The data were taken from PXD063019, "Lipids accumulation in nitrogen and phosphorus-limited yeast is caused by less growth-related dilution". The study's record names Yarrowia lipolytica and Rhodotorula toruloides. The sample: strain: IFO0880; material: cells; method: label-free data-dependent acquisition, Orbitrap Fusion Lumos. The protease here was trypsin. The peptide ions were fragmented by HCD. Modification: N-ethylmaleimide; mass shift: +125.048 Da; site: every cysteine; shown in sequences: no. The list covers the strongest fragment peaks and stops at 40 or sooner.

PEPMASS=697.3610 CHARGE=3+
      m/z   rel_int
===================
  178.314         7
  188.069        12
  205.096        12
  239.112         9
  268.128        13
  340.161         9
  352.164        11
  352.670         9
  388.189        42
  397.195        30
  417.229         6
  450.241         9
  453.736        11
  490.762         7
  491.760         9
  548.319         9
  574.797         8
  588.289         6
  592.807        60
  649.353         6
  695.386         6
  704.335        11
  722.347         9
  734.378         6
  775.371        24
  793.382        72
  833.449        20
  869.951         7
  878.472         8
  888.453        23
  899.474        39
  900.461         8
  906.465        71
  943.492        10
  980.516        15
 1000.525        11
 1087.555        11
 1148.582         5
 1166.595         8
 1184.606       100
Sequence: THTPSPTALPSTPLTHVFW
Confidence: 0.99
Also possible: none found
Calculated monoisotopic mass: 2089.0633 Da
Cleavages seen: 11 of 18
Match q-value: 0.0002
Matched peaks:
1184.606	y10
793.382	b8
906.465	b9
592.807	y10^2
388.189	b8-18^2
899.474	y7
397.195	b8^2
775.371	b8-18
888.453	b9-18
205.096	y1
453.736	b9^2
1000.525	y8
1087.555	y9
352.164	y2
704.335	b7-18
943.492	b18^2
239.112	b2
352.670	b7-18^2
340.161	b3
450.241	y7^2
548.319	int. PLTHV
722.347	b7
491.760	y8-18^2
878.472	a9
1166.595	y10-18
869.951	b17^2
649.353	y11^2
695.386	int. PLTHVF
588.289	y4